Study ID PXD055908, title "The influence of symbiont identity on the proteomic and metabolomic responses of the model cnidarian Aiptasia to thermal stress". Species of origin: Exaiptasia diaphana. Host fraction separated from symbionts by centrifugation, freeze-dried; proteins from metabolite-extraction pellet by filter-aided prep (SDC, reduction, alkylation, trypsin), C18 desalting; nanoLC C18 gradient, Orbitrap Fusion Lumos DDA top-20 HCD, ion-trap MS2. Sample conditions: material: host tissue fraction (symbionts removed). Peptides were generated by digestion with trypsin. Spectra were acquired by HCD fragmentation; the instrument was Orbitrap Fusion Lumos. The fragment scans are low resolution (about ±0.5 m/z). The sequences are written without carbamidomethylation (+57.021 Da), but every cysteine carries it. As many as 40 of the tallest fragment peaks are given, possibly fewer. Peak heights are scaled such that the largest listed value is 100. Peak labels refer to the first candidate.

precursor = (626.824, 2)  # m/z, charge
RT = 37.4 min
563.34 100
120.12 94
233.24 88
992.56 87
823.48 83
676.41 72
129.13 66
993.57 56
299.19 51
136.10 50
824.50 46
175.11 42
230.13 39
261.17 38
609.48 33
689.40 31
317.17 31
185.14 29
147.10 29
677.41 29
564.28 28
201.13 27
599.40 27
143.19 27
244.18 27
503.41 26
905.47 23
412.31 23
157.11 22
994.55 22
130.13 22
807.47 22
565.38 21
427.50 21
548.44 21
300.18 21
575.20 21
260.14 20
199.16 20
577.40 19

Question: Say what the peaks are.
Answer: 120.12: F immonium, 129.13: y1-H2O, 147.10: y1, 233.24: a2, 244.18: b2-NH3, 260.14: y2, 261.17: b2, 503.41: y4, 689.40: y6, 905.47: y8, 992.56: y9, 993.57: y9 M+1

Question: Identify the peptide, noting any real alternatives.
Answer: LFSSESVNELK
Conf.: 0.99

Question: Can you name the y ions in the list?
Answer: y1, y2, y4, y6, y8 and y9.

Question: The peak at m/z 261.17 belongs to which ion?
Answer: Ion b2 is the peak at m/z 261.17: the first 2 residues (LF), charge 1+.

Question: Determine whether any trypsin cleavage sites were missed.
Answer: None were missed.